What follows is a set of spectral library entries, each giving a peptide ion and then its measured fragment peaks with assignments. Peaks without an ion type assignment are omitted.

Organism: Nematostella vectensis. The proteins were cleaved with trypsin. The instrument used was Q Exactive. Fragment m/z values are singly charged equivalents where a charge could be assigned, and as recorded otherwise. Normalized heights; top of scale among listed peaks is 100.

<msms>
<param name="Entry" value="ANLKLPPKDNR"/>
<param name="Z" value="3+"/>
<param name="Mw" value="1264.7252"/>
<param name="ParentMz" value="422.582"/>
<mz_values>88.04 158.09 169.06 175.12 186.09 289.16 315.17 416.91 420.24 484.28 540.36 629.33 726.39</mz_values>
<intensity_values>9 18 17 32 32 38 8 10 7 29 9 24 100</intensity_values>
<label>"immonium D" "a2" "b2-NH3" "y1" "b2" "y2" "y5(2+)" "precursor-NH3(3+)" "y7(2+)" "y8(2+)" "b5" "y5" "y6"</label>
</msms>
Conf.: near certain

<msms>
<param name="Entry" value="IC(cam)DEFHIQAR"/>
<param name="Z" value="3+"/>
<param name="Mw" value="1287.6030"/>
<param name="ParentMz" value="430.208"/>
<mz_values>110.07 120.08 133.04 175.12 245.08 276.07 374.21 405.11 441.73 450.74 487.30 624.36 771.43 900.47 1015.49 1175.53</mz_values>
<intensity_values>39 34 20 37 8 28 41 29 17 16 86 89 51 24 39 100</intensity_values>
<label>"immonium H" "immonium F" "immonium C(cam)" "y1" "int DE" "int C(cam)D" "y3" "int C(cam)DE" "y7-H2O(2+)" "y7(2+)" "y4" "y5" "y6" "y7" "y8" "y9"</label>
</msms>
Conf.: near certain

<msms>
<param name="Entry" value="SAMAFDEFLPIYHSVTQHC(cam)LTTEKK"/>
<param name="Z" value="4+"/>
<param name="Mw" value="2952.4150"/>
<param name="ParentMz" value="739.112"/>
<mz_values>290.12 361.15 386.24 392.14 784.89 785.39 1016.52 1431.73 1731.84 1844.93 1923.97 1941.98 2055.07 2202.13 2331.18 2446.21</mz_values>
<intensity_values>10 4 6 13 5 9 4 4 12 4 12 100 17 13 7 5</intensity_values>
<label>"b3" "b4" "y3-H2O" "int FDE" "y13(2+)" "y13(2+)+i" "y8" "y12" "y14" "y15" "y16-H2O" "y16" "y17" "y18" "y19" "y20"</label>
</msms>
Conf.: near certain

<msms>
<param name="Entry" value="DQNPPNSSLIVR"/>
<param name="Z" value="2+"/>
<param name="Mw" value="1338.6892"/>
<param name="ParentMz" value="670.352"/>
<mz_values>101.07 175.12 212.10 226.08 227.07 244.09 274.19 341.11 358.14 587.38 674.42 885.52 982.57 1079.59 1096.61</mz_values>
<intensity_values>3 6 2 3 5 22 3 3 5 2 2 25 100 4 11</intensity_values>
<label>"immonium Q" "y1" "int NP" "b2-H2O" "b2-NH3" "b2" "y2" "b3-NH3" "b3" "y5" "y6" "y8" "y9" "y10-NH3" "y10"</label>
</msms>
Conf.: near certain